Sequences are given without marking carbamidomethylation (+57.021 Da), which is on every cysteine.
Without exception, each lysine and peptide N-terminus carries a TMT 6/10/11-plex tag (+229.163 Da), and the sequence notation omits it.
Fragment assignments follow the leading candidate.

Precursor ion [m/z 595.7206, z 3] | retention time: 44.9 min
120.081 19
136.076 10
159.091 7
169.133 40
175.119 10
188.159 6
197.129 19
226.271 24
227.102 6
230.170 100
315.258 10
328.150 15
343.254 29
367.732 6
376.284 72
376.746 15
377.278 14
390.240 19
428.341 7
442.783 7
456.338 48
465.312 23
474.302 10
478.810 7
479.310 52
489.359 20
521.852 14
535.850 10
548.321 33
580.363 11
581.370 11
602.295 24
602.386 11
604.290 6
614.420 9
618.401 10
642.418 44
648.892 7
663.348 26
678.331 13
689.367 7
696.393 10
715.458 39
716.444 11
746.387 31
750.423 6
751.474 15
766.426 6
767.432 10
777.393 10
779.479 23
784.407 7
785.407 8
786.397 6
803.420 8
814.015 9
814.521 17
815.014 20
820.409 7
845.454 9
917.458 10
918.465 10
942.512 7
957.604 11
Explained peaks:
489.359 y2
618.401 y3
715.458 y4
343.254 b1
957.604 b4
479.310 b4++
535.850 b5++
648.892 b7++
315.258 a1
230.170 tag ion
Suggested sequence: LKQELPELK
Estimated probability: 95%
Molecular formula: C74[13C]12H148N15[15N]3O21; Monoisotopic mass: 1784.1380 Da; Precursor mass error: +1.1 ppm; Backbone bonds with an ion: 5 of 8; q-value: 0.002; Protein: Glycerophosphocholine phosphodiesterase GPCPD1 (GPCPD1, Q9NPB8); Precursor neutral mass: 1784.140 Da

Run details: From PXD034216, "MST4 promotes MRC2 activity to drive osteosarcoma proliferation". The specimen is from Homo sapiens. Sample details: strain: SaOS-2; material: osteosarcoma cells; tmt mix: MST4 overexpression and empty vector control, three replicates each. enzyme=trypsin. Acquisition: HCD on Orbitrap Fusion.